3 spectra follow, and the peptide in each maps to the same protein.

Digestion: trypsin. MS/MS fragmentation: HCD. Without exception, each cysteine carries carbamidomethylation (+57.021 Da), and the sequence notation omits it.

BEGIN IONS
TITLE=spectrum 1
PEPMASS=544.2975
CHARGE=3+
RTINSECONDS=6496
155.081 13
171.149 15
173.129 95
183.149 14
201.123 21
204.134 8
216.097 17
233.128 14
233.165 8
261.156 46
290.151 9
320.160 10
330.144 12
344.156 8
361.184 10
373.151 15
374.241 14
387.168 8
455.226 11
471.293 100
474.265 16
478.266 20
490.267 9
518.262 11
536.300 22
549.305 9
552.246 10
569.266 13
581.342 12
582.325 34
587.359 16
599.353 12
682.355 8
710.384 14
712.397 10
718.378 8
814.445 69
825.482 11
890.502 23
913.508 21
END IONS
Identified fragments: y5 (471.29) | a2 (173.13) | y8 (814.45) | y3 (261.16) | y6-NH3 (582.33) | b2 (201.12) | y9 (913.51) | internal SQ (216.10) | y4 (374.24) | y7-NH3 (710.38) | internal GP (155.08) | y6 (599.35) | b5 (518.26) | a5 (490.27) | y2 (204.13) | internal SQQ (344.16) | b7 (718.38)
Candidates, best first:
- SIGPYSLVSQQPLGGK (confidence 0.99)

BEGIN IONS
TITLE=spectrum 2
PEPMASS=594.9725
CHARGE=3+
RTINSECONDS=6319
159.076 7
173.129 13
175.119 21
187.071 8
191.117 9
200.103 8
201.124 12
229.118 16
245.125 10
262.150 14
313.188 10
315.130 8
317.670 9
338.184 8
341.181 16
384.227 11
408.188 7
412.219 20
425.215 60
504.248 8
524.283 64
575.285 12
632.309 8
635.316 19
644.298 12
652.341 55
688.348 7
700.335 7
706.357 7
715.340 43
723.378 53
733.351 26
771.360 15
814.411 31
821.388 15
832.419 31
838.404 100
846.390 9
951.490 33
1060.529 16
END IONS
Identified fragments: y7 (838.40) | y4 (524.28) | y3 (425.22) | y5 (652.34) | y6 (723.38) | b8-H2O (715.34) | y8 (951.49) | b9-H2O (814.41) | b9 (832.42) | b8 (733.35) | y1 (175.12) | b5 (412.22) | y5-NH3 (635.32) | b11 (1060.53) | internal PSGV (341.18) | internal ID (229.12) | y2 (262.15) | internal TV-CO (173.13) | internal TV (201.12) | b6 (575.29) | a5 (384.23) | y2-NH3 (245.13) | y5-H2O²⁺ (317.67) | b7 (632.31) | internal DA (187.07) | internal PSGVY (504.25) | internal AQ (200.10) | internal DAQ (315.13) | y6-NH3 (706.36) | internal GT (159.08) | y3-NH3 (408.19)
Candidates, best first:
- APSGVYGTVIDAQVYSR (confidence 0.99)

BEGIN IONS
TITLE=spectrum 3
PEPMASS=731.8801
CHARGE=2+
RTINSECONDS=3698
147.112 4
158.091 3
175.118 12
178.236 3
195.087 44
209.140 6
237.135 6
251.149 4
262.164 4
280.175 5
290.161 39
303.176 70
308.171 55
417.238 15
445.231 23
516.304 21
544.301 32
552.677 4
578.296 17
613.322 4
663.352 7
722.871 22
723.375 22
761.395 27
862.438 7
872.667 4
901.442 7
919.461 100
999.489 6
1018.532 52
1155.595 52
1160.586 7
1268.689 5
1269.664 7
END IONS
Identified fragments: y9 (919.46) | y3 (303.18) | b3 (308.17) | y11 (1155.60) | y10 (1018.53) | b2 (195.09) | b3-H2O (290.16) | b5 (544.30) | y7 (761.40) | b4 (445.23) | parent-NH3²⁺ (723.38) | parent-H2O²⁺ (722.87) | a5 (516.30) | y11²⁺ (578.30) | a4 (417.24) | y1 (175.12) | y9-H2O (901.44) | b11 (1160.59) | y8 (862.44) | y13²⁺ (663.35) | internal HV-CO (209.14) | internal HV (237.14) | a3 (280.18) | y12 (1268.69) | internal IH (251.15) | y1-NH3 (158.09)
Candidates, best first:
- HGIHVGTPVFDGAR (confidence 0.99)

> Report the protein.
DNA-directed RNA polymerase subunit beta (rpoB, Q6MJ09, Bdellovibrio bacteriovorus).

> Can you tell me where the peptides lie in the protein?
APSGVYGTVIDAQVYSR (942-958), HGIHVGTPVFDGAR (1215-1228), SIGPYSLVSQQPLGGK (1284-1299).

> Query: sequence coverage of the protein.
covered=47; length=1412 residues; coverage=3%